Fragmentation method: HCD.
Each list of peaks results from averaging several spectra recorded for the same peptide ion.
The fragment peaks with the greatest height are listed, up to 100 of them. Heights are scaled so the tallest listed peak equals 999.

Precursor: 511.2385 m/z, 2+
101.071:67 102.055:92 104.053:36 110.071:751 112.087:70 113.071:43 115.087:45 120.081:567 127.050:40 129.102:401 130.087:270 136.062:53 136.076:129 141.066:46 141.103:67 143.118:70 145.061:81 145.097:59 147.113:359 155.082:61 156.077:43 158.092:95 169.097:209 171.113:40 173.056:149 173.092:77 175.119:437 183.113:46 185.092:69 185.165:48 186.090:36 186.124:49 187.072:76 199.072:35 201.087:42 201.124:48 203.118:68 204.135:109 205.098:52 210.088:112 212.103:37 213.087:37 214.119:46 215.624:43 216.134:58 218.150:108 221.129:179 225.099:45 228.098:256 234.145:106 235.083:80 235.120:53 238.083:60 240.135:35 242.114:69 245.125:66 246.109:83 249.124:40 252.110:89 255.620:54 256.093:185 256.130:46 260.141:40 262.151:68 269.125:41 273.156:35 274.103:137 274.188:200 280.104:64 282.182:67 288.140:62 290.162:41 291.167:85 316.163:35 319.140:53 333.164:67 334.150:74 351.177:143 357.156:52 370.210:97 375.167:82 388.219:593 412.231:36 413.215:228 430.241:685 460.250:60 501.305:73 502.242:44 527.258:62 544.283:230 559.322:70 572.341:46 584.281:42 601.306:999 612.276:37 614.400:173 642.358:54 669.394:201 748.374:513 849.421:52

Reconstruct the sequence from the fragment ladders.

The precursor sits at m/z 511.2385 with charge 2+, so the neutral mass is 1020.462 Da.

Take water plus a proton (19.018) as the start and read the y series from the C-terminus:
y1 175.119: +156.101 = R
y2 262.151: +87.032 = S
y4 430.241: +168.090 = perhaps A + P (order unknown)
y5 544.283: +114.042 = N
y6 601.306: +57.023 = G
y7 748.374: +147.068 = F
y8 849.421: +101.047 = T
What is left from the last y ion to MH+: 172.05 = perhaps D + G (order unknown)

b series, N-terminal end first, starting from the mass of a proton (1.007):
b2 173.056: +172.049 = perhaps D + G (order unknown)
b3 274.103: +101.047 = T

Together the steps give {172.049}TFGN{168.090}SR, with each open stretch written as its mass.

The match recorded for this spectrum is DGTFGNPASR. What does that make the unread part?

Gap 172.049 -> DG (172.048)
Gap 168.090 -> PA (168.090)
Peptide mass: 1020.462 Da (calculated).

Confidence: confident
What each peak is: 601.306 = y6+, 430.241 = y4+, 120.081 = F immonium, 748.374 = y7+, 175.119 = y1+, 544.283 = y5+, 413.215 = y4-NH3+, 256.093 = b3-H2O+, 173.056 = b2+, 274.103 = b3+, 158.092 = y1-NH3+, 246.109 = a3+, 145.061 = a2+, 112.087 = R-NH3 immonium, 262.151 = y2+, 245.125 = y2-NH3+, 527.258 = y5-NH3+, 319.140 = int FGN, 849.421 = y8+, 256.130 = int PAS, 584.281 = y6-NH3+, 269.125 = int GNP, 412.231 = y4-H2O+, 316.163 = y3-NH3+